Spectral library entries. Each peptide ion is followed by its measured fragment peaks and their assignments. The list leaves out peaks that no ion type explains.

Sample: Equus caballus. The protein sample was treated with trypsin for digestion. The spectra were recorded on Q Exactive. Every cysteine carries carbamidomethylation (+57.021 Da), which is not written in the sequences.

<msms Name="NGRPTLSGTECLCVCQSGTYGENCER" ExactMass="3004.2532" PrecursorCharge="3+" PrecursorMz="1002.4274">
<productMz>133.043 136.076 175.119 232.112 246.127 260.107 274.122 289.097 328.173 464.193 578.236 639.359 764.300 884.458 927.362 1013.502 1028.412 1085.432 1172.460 1258.618 1286.611 1300.520 1460.557</productMz>
<rel>89 30 66 33 23 34 33 39 55 25 64 35 100 25 52 68 23 78 81 31 30 30 51</rel>
<ion>"immonium C(cam)" "immonium Y" "y1+" "int(CV-CO)" "int(CL-CO)" "int(CV)" "int(CL)" "int(CQ)" "b3+" "y3+" "y4+" "b6+" "y6+" "b9+" "y7+" "b10+" "y8+" "y9+" "y10+" "a12+" "b12+" "y11+" "y12+"</ion>
</msms>
Estimated probability: 0.99

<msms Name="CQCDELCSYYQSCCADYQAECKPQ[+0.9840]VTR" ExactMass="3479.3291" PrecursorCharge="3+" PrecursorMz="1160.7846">
<productMz>133.043 136.076 175.119 245.077 248.070 271.086 272.070 276.167 289.097 292.129 347.102 375.235 405.108 411.133 449.126 547.128 564.154 601.330 693.195 729.427 889.455 1018.493 1089.537 1217.594 1380.670 1495.685</productMz>
<rel>69 45 29 15 9 9 27 22 68 22 15 16 28 12 26 13 17 100 19 16 23 16 38 15 25 15</rel>
<ion>"a1+" "immonium Y" "y1+" "int(DE)" "int(CS)" "b2-H2O+" "b2-NH3+" "y2+" "b2+" "int(YQ)" "int(CAD)" "y3+" "int(CDE)" "int(CSY)" "b3+" "b4-NH3+" "b4+" "y5+" "b5+" "y6+" "y7+" "y8+" "y9+" "y10+" "y11+" "y12+"</ion>
</msms>
Estimated probability: 0.90

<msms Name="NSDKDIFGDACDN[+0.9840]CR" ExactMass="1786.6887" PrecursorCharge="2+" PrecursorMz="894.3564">
<productMz>175.119 202.082 244.129 318.123 335.150 450.177 543.206 560.232 796.274 968.318 1115.388 1228.472</productMz>
<rel>20 8 6 3 100 12 7 11 11 9 10 6</rel>
<ion>"y1+" "b2+" "int(DK)" "y2-NH3+" "y2+" "y3+" "b5-NH3+" "b5+" "y6+" "y8+" "y9+" "y10+"</ion>
</msms>
Estimated probability: 0.99